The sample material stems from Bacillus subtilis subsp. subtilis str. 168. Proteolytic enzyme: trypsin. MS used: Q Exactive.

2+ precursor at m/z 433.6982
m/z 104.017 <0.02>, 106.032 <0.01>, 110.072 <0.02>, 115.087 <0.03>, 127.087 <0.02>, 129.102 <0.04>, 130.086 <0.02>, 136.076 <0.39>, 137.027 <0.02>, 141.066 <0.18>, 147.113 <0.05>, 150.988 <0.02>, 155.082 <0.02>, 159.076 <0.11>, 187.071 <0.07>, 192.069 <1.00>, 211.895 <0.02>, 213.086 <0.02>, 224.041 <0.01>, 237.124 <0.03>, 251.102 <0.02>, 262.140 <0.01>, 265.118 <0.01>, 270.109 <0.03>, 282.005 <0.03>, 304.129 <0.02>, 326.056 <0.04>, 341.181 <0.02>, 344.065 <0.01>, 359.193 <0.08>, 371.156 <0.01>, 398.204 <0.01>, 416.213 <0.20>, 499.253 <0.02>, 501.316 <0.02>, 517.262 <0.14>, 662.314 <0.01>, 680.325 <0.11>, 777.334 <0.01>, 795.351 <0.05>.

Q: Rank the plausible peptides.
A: ADYTGPDK
Chance of being right: 0.99

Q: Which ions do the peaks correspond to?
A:
* 147.11 = y1
* 262.14 = y2
* 359.19 = y3
* 416.21 = y4
* 517.26 = y5
* 680.33 = y6
* 795.35 = y7
* 187.07 = b2
* 129.10 = y1-H2O
* 130.09 = y1-NH3
* 341.18 = y3-H2O
* 398.20 = y4-H2O
* 499.25 = y5-H2O
* 662.31 = y6-H2O
* 159.08 = a2
* 127.09 = GP-CO internal
* 155.08 = GP internal
* 213.09 = PD internal
* 237.12 = YT-CO internal
* 265.12 = YT internal
* 270.11 = GPD internal
* 371.16 = TGPD internal
* 136.08 = imm. Y

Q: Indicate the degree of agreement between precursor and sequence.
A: The deviation from the calculated m/z of 433.6982 is +0.1 ppm.

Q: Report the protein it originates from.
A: Citrate synthase 2 (citZ, P39120), residues 355 to 362.

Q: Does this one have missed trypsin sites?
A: It has none.

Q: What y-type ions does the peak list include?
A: y1, y2, y3, y4, y5, y6 and y7.